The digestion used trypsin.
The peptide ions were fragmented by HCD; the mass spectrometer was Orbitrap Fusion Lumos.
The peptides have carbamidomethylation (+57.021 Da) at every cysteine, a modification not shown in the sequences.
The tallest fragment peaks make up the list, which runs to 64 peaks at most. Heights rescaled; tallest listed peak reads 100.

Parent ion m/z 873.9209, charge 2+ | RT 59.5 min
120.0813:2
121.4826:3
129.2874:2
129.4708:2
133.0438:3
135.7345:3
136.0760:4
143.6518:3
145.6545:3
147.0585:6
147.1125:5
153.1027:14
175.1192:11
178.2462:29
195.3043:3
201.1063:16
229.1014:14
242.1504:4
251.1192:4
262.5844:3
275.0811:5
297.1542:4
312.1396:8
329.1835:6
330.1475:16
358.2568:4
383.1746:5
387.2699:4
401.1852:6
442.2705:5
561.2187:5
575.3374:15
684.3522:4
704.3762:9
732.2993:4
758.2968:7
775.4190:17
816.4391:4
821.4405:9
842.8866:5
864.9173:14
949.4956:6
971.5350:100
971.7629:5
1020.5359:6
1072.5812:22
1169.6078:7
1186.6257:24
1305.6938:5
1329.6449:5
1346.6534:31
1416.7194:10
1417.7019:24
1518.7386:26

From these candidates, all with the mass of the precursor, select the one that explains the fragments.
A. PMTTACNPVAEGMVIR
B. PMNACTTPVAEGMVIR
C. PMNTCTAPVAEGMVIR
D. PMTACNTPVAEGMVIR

D fits best.

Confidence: 0.99
Fragment matches:
m/z 971.5350: y9
m/z 1346.6534: y12
m/z 1518.7386: y14
m/z 1186.6257: y11
m/z 1417.7019: y13
m/z 1072.5812: y10
m/z 775.4190: y7
m/z 330.1475: b3
m/z 201.1063: a2
m/z 575.3374: y5
m/z 229.1014: b2
m/z 864.9173: prec-H2O++
m/z 175.1192: y1
m/z 704.3762: y6
m/z 312.1396: b3-H2O
m/z 1169.6078: y11-NH3
m/z 758.2968: b7-H2O
m/z 401.1852: b4
m/z 1329.6449: y12-NH3
m/z 561.2187: b5
m/z 383.1746: b4-H2O
m/z 275.0811: int(CN)
m/z 387.2699: y3
m/z 133.0438: imm. C(cam)